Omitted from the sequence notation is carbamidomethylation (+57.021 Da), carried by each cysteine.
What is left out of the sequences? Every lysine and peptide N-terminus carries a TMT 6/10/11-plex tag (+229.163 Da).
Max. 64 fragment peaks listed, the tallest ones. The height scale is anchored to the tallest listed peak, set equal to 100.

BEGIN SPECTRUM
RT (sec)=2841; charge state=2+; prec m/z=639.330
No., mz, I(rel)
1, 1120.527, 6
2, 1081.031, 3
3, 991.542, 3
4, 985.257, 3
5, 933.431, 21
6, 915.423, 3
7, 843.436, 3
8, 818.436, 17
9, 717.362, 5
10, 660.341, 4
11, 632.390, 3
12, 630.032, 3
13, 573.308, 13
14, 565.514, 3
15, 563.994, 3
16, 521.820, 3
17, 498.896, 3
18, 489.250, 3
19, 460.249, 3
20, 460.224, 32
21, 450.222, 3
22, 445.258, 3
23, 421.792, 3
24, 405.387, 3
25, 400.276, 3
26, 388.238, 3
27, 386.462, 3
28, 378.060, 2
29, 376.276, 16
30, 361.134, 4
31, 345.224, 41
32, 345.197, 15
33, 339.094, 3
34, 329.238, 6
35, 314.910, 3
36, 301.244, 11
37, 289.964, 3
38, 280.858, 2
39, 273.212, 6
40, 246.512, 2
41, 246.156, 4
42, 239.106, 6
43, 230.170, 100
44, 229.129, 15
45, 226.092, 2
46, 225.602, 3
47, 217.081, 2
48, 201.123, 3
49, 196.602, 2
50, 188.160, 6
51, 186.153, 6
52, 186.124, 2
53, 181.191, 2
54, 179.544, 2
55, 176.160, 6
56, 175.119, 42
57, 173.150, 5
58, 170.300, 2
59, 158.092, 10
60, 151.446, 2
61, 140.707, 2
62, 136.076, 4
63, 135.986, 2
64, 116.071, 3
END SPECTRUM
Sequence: DDLSGTDVAR - secure
Modifications: only the fixed ones
Explained intensity: 66%
Bonds covered: 9 of 9
Neutral mass: 1276.645 Da
Order not fixed by the main ion series: none
Peaks accounted for:
- 158.09: y1-NH3
- 175.12: y1
- 201.12: internal LS
- 217.08: internal TD
- 229.13: y2-NH3
- 230.17: intact tag
- 246.16: y2
- 345.20: b1
- 345.22: y3
- 361.13: internal SGTD
- 460.22: b2
- 460.25: y4
- 573.31: b3
- 660.34: b4
- 717.36: b5
- 818.44: y8
- 915.42: b7-H2O
- 933.43: b7

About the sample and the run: The proteins had been digested by trypsin. Acquisition details: instrument Q Exactive, fragmentation HCD.